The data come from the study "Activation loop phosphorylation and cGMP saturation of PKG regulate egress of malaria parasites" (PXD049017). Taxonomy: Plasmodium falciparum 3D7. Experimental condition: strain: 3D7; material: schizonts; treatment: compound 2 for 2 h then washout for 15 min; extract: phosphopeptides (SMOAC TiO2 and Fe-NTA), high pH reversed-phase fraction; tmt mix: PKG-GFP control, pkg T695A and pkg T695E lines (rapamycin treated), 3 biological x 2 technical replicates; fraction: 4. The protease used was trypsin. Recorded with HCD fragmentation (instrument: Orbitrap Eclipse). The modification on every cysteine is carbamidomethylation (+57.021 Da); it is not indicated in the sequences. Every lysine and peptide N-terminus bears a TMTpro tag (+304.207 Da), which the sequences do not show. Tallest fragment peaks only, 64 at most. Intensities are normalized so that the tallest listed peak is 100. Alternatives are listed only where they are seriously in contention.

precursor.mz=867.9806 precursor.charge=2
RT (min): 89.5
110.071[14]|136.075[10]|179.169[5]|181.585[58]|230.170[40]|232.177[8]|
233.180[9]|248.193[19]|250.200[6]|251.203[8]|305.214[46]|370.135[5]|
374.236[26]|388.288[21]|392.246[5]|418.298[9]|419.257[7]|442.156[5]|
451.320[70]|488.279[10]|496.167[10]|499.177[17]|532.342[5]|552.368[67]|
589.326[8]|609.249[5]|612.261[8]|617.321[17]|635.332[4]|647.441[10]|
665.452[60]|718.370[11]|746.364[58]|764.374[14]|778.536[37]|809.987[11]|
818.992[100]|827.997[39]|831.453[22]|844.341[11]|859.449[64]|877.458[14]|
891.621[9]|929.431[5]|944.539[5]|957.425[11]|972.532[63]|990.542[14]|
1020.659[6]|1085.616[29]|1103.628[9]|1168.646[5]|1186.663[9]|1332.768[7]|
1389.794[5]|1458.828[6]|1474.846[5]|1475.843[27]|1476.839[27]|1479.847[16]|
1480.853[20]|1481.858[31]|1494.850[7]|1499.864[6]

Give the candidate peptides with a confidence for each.
1. S(+79.97)NEEIILTK - very high, 99%

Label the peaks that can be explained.
818.99 parent-H3PO4++; 451.32 y1; 552.37 y2; 859.45 b5-H3PO4; 972.53 b6-H3PO4; 665.45 y3; 746.36 b4-H3PO4; 305.21 tag ion; 778.54 y4; 1085.62 b7-H3PO4; 617.32 b3-H3PO4; 844.34 b4; 957.43 b5; 488.28 b2-H3PO4; 647.44 y3-H2O; 1186.66 b8-H3PO4; 891.62 y5; 1020.66 y6; 929.43 a5